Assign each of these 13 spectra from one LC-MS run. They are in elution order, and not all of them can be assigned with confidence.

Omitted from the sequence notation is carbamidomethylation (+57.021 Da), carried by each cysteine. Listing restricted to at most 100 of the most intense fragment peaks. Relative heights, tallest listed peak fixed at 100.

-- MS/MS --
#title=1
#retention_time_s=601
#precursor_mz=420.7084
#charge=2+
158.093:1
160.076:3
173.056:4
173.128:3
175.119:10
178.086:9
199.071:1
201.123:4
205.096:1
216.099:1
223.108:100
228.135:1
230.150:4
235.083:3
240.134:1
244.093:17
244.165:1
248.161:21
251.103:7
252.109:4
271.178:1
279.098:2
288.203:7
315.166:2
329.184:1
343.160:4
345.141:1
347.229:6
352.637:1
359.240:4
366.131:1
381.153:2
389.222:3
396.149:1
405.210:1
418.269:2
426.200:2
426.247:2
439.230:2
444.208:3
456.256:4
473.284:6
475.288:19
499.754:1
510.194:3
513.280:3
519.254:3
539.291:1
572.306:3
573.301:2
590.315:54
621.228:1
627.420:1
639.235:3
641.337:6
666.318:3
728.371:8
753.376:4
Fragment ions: 248.161 y2, 347.229 y3, 418.269 y4, 475.288 y5, 590.315 y6, 753.376 y7, 251.103 b2, 366.131 b3, 230.150 y2-H2O, 201.123 y4-NH3²⁺, 572.306 y6-H2O, 223.108 a2, 173.056 internal-DG, 228.135 internal-GAV, 244.093 internal-DGA, 279.098 internal-YD, 329.184 internal-GAVT, 343.160 internal-DGAV
Possible peptides:
1. SYDGAVTK - 0.99
Modified residues: none
Share of listed intensity explained: 69%
Bond coverage: 6 of 7
Observed mass: 839.402 Da

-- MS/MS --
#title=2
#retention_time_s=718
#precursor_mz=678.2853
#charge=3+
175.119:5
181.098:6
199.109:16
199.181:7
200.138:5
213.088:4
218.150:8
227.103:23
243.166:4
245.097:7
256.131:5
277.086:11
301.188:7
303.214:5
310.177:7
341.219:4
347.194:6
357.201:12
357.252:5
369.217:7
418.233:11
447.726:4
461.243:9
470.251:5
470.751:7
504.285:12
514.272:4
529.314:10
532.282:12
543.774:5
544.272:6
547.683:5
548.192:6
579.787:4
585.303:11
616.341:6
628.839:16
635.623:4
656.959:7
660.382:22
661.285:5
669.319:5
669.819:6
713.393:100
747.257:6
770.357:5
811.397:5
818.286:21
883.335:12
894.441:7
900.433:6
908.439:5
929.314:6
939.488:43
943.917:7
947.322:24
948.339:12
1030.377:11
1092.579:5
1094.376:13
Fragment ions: 303.214 y2, 529.314 y4, 616.341 y5, 713.393 y6, 357.201 y6²⁺, 939.488 y8, 470.251 y8²⁺, 543.774 y9²⁺, 245.097 b2, 747.257 b6, 818.286 b7, 947.322 b8, 1094.376 b9, 461.243 y8-H2O²⁺, 181.098 b2-CH4SO, 883.335 b8-CH4SO, 929.314 b8-H2O, 656.959 precursor-CH4SO³⁺, 199.109 internal-PE-CO, 227.103 internal-PE, 277.086 internal-EM[Oxidation], 544.272 y9²⁺+i
Possible peptides:
1. M[Oxidation]PEEEDAEM[Oxidation]PEPSPERK - 0.99
Modified residues: oxidation on M1 and oxidation on M9
Share of listed intensity explained: 56%
Bond coverage: 9 of 16
Observed mass: 2031.834 Da

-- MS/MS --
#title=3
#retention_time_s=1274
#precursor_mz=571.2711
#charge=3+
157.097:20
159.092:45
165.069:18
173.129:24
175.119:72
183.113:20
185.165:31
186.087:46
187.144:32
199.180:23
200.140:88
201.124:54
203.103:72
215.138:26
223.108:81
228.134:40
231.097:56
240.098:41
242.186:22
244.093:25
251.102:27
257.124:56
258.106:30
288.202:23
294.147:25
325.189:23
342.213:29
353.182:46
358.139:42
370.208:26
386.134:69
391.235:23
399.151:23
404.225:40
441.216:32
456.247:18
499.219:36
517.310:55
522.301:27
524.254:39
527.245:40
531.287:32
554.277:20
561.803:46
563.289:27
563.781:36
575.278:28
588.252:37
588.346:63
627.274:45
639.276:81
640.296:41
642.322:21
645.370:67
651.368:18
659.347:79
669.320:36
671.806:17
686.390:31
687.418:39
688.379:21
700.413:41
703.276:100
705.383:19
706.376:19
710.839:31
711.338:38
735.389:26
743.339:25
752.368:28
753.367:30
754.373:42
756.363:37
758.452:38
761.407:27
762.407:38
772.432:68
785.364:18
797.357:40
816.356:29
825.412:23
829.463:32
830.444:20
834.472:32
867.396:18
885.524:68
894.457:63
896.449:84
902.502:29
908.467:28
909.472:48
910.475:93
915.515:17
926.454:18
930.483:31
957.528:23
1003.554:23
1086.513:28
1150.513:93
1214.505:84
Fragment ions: 294.147 y2, 441.216 y3, 588.252 y4, 703.276 y5, 816.356 y6, 1214.505 y10, 671.806 y11²⁺, 785.364 y13²⁺, 257.124 b3, 370.208 b4, 896.449 b9, 524.254 y4-CH4SO, 639.276 y5-CH4SO, 752.368 y6-CH4SO, 867.396 y7-CH4SO, 1150.513 y10-CH4SO, 753.367 y13-CH4SO²⁺, 240.098 b3-NH3, 353.182 b4-NH3, 554.277 b11-NH3²⁺, 342.213 a4
Possible peptides:
1. AANIKPDADIDM[Oxidation]FM[Oxidation]K - 0.99
Modified residues: oxidation on M12 and oxidation on M14
Share of listed intensity explained: 24%
Bond coverage: 9 of 14
Observed mass: 1710.791 Da

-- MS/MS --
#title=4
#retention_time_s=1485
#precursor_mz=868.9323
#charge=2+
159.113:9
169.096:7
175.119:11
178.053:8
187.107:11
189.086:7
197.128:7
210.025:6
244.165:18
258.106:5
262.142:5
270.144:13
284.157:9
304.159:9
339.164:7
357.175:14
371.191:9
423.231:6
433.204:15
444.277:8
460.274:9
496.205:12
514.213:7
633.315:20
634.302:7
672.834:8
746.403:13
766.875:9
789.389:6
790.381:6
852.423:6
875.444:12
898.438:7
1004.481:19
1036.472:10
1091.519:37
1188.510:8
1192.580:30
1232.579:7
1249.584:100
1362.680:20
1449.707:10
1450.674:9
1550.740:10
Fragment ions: 175.119 y1, 304.159 y2, 433.204 y3, 633.315 y5, 746.403 y6, 875.444 y7, 1004.481 y8, 1091.519 y9, 1192.580 y10, 1249.584 y11, 1362.680 y12, 1449.707 y13, 1550.740 y14, 187.107 b2, 1232.579 y11-NH3, 672.834 y12-H2O²⁺, 766.875 y14-H2O²⁺, 169.096 b2-H2O, 270.144 b3-H2O, 357.175 b4-H2O, 159.113 a2, 189.086 internal-ST
Possible peptides:
1. VSTSLGTSEELTVEER - 0.99
Modified residues: none
Share of listed intensity explained: 69%
Bond coverage: 13 of 15
Observed mass: 1735.850 Da

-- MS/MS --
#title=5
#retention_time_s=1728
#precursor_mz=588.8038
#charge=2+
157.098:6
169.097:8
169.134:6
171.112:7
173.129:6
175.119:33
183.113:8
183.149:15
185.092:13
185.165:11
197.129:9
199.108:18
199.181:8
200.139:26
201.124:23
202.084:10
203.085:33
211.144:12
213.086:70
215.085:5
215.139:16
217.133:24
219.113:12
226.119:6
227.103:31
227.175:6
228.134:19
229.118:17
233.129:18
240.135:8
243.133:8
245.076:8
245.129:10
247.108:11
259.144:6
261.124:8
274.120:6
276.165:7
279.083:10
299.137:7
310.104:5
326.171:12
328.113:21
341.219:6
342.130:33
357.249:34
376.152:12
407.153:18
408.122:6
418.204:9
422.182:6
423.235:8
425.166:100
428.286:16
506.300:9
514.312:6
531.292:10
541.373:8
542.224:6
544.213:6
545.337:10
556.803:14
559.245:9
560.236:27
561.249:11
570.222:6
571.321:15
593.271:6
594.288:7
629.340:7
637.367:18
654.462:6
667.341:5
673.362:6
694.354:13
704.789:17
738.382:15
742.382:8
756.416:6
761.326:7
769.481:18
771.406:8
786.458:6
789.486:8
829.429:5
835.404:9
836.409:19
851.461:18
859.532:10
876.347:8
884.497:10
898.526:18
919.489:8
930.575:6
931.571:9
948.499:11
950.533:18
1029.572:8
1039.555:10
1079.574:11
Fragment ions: 357.249 y3, 428.286 y4, 541.373 y5, 654.462 y6, 769.481 y7, 898.526 y8, 1029.572 y9, 279.083 b2, 408.122 b3, 215.085 b2-CH4SO, 556.803 precursor-CH4SO²⁺
Possible peptides:
1. M[Oxidation]MEDLIAPIK - 0.70
2. MM[Oxidation]EDLIAPIK - 0.15
Localization is not certain.
Observed mass: 1175.593 Da

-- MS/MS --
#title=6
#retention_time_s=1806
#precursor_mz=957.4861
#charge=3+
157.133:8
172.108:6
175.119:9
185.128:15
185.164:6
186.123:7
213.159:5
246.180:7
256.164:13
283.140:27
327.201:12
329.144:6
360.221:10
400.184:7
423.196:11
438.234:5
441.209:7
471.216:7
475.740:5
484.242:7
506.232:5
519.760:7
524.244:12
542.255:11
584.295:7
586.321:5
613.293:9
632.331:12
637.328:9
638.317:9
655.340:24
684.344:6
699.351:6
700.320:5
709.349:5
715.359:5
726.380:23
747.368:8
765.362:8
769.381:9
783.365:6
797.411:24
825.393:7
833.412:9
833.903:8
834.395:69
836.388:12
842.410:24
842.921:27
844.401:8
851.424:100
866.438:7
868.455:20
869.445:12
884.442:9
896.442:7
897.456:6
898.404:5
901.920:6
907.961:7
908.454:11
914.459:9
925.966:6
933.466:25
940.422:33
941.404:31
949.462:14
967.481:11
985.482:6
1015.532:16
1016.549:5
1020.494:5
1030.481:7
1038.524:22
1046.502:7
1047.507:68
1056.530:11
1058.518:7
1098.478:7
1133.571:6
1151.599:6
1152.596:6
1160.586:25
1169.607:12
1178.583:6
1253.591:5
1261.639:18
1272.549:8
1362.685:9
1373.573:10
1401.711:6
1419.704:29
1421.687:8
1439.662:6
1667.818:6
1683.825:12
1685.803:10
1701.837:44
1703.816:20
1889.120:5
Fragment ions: 246.180 y2, 360.221 y3, 632.331 y6, 747.368 y7, 834.395 y8, 933.466 y9, 1047.507 y10, 1160.586 y11, 1261.639 y12, 1362.685 y13, 1419.704 y14, 1701.837 y17, 851.424 y17²⁺, 907.961 y18²⁺, 185.128 b2, 256.164 b3, 327.201 b4, 584.295 b6, 655.340 b7, 726.380 b8, 797.411 b9, 884.442 b10, 985.482 b11, 1056.530 b12, 1169.607 b13, 1030.481 y10-NH3, 1401.711 y14-H2O, 1683.825 y17-H2O, 842.410 y17-H2O²⁺, 842.921 y17-NH3²⁺, 438.234 b5-NH3, 637.328 b7-H2O, 638.317 b7-NH3, 709.349 b8-NH3, 866.438 b10-H2O, 967.481 b11-H2O, 1038.524 b12-H2O, 1151.599 b13-H2O, 1152.596 b13-NH3, 157.133 a2, 283.140 internal-PGQ, 329.144 internal-AQE, 400.184 internal-AAQE, 441.209 internal-PGQGT, 542.255 internal-PGQGTT
Possible peptides:
1. ALAAQEAAASTALPGQGTTINVSDNSANVK - 0.99
Modified residues: none
Share of listed intensity explained: 62%
Bond coverage: 22 of 29
Observed mass: 2869.436 Da

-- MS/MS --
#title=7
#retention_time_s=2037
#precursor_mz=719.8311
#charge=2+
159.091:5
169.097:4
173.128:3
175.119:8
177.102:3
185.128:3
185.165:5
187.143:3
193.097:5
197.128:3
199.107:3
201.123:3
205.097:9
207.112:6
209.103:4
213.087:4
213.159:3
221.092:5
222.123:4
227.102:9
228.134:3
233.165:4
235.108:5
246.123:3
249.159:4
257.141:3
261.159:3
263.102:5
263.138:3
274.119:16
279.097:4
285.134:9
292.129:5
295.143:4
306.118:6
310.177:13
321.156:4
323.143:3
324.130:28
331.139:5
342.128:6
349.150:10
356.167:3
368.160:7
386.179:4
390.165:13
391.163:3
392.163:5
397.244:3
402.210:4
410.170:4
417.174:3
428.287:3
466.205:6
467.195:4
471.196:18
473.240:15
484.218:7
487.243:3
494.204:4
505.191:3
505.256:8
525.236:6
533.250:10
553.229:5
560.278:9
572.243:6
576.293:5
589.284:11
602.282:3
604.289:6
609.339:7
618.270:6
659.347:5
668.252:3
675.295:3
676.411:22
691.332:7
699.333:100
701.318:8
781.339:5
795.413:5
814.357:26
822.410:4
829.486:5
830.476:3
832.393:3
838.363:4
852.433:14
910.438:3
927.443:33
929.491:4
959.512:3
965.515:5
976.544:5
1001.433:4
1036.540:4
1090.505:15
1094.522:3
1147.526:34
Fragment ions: 310.177 y2, 473.240 y3, 602.282 y4, 699.333 y5, 814.357 y6, 927.443 y7, 1090.505 y8, 1147.526 y9, 292.129 b3, 349.150 b4, 274.119 b3-H2O, 331.139 b4-H2O, 494.204 b5-H2O, 321.156 a4, 342.128 internal-DPE, 368.160 internal-FGY, 390.165 internal-PEY, 505.191 internal-DPEY, 553.229 internal-PEYY
Possible peptides:
1. GSFGYLDPEYYK - 0.99
Modified residues: none
Share of listed intensity explained: 42%
Bond coverage: 8 of 11
Observed mass: 1437.648 Da

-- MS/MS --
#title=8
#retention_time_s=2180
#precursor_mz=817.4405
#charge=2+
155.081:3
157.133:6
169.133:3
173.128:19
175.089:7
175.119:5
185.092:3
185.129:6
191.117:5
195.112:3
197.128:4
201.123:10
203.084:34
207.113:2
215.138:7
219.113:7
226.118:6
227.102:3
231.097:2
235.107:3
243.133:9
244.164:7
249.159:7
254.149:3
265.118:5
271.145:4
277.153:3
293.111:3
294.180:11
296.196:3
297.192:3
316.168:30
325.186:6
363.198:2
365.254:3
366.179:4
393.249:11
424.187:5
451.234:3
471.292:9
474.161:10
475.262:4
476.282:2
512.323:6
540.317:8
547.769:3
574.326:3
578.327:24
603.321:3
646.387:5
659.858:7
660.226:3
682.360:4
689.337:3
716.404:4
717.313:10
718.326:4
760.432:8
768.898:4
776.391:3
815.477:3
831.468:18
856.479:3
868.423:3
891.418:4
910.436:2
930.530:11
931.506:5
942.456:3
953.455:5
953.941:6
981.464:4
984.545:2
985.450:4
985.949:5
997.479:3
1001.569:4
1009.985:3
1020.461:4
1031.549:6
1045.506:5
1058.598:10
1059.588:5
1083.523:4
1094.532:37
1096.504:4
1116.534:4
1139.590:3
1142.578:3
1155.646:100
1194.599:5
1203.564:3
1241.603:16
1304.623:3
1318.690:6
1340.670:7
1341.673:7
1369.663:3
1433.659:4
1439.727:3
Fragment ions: 175.119 y1, 363.198 y3, 476.282 y4, 646.387 y6, 760.432 y7, 831.468 y8, 930.530 y9, 1001.569 y10, 1058.598 y11, 1155.646 y12, 578.327 y12²⁺, 659.858 y13²⁺, 716.404 y14²⁺, 203.084 b2, 316.168 b3, 1045.506 b11, 984.545 y10-NH3, 175.089 a2, 226.118 internal-PGA, 325.186 internal-PGAV
Possible peptides:
1. AMLYPGAVANGLITSR - 0.99
Modified residues: none
Share of listed intensity explained: 41%
Bond coverage: 13 of 15
Observed mass: 1632.866 Da

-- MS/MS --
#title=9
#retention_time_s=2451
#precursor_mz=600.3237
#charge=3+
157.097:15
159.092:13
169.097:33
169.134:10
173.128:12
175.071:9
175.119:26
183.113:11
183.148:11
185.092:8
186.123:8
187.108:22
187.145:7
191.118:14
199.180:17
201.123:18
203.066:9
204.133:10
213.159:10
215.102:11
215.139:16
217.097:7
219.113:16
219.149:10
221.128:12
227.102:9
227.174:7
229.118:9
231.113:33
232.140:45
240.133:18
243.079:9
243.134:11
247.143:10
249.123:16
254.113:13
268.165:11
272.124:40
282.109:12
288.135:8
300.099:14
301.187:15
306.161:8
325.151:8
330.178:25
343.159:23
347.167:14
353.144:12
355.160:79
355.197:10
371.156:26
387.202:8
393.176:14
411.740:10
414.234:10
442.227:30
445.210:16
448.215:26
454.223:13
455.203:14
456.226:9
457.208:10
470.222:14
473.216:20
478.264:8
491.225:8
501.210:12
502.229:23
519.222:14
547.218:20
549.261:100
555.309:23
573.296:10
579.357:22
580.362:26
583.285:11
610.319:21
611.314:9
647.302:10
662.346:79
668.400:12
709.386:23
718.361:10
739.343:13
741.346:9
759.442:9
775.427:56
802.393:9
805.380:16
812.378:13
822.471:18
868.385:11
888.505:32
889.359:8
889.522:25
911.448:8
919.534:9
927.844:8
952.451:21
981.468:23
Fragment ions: 175.119 y1, 232.140 y2, 347.167 y3, 448.215 y4, 549.261 y5, 662.346 y6, 775.427 y7, 203.066 b2, 371.156 b4, 470.222 b5, 741.346 b8, 812.378 b9, 911.448 b10, 282.109 b3-H2O, 353.144 b4-H2O, 175.071 a2, 272.124 a3, 343.159 a4, 442.227 a5, 268.165 internal-PAV, 355.197 internal-SPAV, 555.309 internal-PSSAVL
Possible peptides:
1. DSPAVPSSAVLLLTTDGR - 0.99
Modified residues: none
Share of listed intensity explained: 34%
Bond coverage: 13 of 17
Observed mass: 1797.949 Da

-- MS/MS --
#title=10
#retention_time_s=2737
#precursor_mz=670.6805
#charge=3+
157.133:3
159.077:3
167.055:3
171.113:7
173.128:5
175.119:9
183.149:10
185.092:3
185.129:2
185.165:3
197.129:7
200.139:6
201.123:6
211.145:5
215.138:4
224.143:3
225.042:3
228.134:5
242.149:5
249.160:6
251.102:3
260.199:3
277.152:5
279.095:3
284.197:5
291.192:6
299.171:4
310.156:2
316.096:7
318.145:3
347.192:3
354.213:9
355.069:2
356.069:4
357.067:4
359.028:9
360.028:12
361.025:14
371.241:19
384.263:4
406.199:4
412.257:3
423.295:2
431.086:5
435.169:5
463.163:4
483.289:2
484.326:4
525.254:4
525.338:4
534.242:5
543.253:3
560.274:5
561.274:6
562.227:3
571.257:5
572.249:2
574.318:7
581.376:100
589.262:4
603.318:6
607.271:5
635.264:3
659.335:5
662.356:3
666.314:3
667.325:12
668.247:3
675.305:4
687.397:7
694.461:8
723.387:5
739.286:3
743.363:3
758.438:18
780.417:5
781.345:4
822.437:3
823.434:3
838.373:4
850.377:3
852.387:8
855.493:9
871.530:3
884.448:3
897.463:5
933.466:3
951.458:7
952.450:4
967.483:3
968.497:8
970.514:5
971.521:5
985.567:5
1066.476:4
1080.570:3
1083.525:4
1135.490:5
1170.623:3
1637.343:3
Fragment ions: 175.119 y1, 371.241 y3, 484.326 y4, 581.376 y5, 291.192 y5²⁺, 694.461 y6, 277.152 b2, 406.199 b3, 666.314 b5, 781.345 b6, 852.387 b7, 951.458 b8, 1066.476 b9, 354.213 y3-NH3, 1135.490 b10-H2O, 249.160 a2
Possible peptides:
1. IYELM[Oxidation]DAVDSYIPIPVR - 0.95
Modified residues: oxidation on M5
Share of listed intensity explained: 34%
Bond coverage: 12 of 16
Observed mass: 2009.020 Da
Apparently also in the isolation window: IGLAGLAVM[Oxidation]GQNLALNIAEK (3+), giving 171.113 b2, 284.197 b3, 347.192 y3, 412.257 b5, 525.338 b6, 574.318 y5, 758.438 y7, 871.530 y8, 985.567 y9

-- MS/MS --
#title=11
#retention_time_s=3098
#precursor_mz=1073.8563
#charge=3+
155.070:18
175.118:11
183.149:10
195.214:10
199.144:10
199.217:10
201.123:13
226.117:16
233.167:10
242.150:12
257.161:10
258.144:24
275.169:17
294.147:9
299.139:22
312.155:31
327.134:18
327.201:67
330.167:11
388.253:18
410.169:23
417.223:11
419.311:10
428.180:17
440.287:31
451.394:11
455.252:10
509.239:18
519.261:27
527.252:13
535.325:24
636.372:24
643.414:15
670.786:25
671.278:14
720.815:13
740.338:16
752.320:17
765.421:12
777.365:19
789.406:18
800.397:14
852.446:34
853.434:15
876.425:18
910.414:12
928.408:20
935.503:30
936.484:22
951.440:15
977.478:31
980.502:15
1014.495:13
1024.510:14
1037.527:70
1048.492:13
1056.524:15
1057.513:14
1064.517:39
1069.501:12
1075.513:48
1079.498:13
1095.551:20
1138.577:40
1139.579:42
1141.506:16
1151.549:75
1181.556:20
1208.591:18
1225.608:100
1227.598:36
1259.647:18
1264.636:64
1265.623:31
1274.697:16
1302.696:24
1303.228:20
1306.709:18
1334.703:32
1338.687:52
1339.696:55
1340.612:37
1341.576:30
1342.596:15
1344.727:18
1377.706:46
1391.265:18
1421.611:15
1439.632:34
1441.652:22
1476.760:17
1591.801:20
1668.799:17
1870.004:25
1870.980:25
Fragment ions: 275.169 y2, 388.253 y3, 535.325 y4, 636.372 y5, 765.421 y6, 852.446 y7, 980.502 y8, 1037.527 y9, 519.261 y9²⁺, 1138.577 y10, 1225.608 y11, 1338.687 y12, 327.134 b2, 428.180 b3, 527.252 b4, 928.408 b8, 1439.632 b13, 257.161 y2-H2O, 258.144 y2-NH3, 1208.591 y11-NH3, 410.169 b3-H2O, 509.239 b4-H2O, 1421.611 b13-H2O, 299.139 a2, 312.155 internal-LDT-H2O, 330.167 internal-LDT, 1139.579 y10+i, 1339.696 y12+i
Possible peptides:
1. YYTVTGENPDEAVLDTLISTGQSETFLQK - 0.99
Modified residues: none
Share of listed intensity explained: 36%
Bond coverage: 16 of 28
Observed mass: 3218.547 Da

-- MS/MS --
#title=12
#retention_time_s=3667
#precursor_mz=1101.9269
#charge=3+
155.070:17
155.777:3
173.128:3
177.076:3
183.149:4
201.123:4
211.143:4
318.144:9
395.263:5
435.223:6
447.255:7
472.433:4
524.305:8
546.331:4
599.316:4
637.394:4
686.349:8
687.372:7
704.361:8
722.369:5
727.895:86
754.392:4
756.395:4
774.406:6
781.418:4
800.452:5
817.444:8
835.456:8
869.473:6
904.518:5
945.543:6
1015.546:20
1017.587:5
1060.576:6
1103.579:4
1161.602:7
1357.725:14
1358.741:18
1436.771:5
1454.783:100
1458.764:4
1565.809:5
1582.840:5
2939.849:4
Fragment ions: 447.255 y4, 546.331 y5, 945.543 y9, 1060.576 y10, 1161.602 y11, 1357.725 y13, 1454.783 y14, 727.895 y14²⁺, 1582.840 y15, 435.223 b4, 722.369 b7, 835.456 b8, 1358.741 b13, 1436.771 y14-H2O, 1565.809 y15-NH3, 318.144 b3-H2O, 704.361 b7-H2O, 817.444 b8-H2O, 173.128 internal-SL-CO, 183.149 internal-LP-CO, 201.123 internal-SL, 211.143 internal-LP, 395.263 internal-PLLA, 524.305 internal-PLLAE, 687.372 internal-PLLAEY
Possible peptides:
1. STFVSSLLPLLAEYSLQPPVTDAQSIVSNVK - 0.90
Modified residues: none
Share of listed intensity explained: 75%
Bond coverage: 12 of 30
Observed mass: 3302.759 Da

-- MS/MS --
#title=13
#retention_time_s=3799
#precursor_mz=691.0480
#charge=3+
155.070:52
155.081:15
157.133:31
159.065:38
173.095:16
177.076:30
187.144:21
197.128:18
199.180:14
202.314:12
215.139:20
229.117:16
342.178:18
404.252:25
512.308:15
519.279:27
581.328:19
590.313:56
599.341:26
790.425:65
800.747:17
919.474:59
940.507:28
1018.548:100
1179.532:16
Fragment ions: 404.252 y4, 519.279 y5, 590.313 y6, 790.425 y8, 919.474 y9, 1018.548 y10, 215.139 b2, 599.341 b6, 940.507 b9, 197.128 b2-H2O, 581.328 b6-H2O, 187.144 a2, 229.117 internal-VE, 342.178 internal-LNN
Possible peptides:
1. ITAEALLNNIVESIADGLSK - 0.90
Modified residues: none
Share of listed intensity explained: 66%
Bond coverage: 9 of 19
Observed mass: 2070.122 Da

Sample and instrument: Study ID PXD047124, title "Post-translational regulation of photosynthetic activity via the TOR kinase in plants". Sample source (organism): Nicotiana benthamiana. The study asks how TOR kinase regulates the chloroplast ppGpp synthase RSH3. Proteomic runs in Nicotiana benthamiana leaves test proximity labelling of proteins by TurboID-LST8 against a TurboID-YFP control (with or without co-expressed RSH3-GFP, 30 min or 2 h biotin). They also map phosphosites on immunoprecipitated RSH3 N-terminal region-GFP after TOR inhibition with AZD-8055 or a mock control. Experimental condition: material: leaf; treatment: biotin labelling; extract: streptavidin enrichment of biotinylated proteins. For digestion, trypsin was used. How were the spectra acquired? On Q Exactive, using HCD.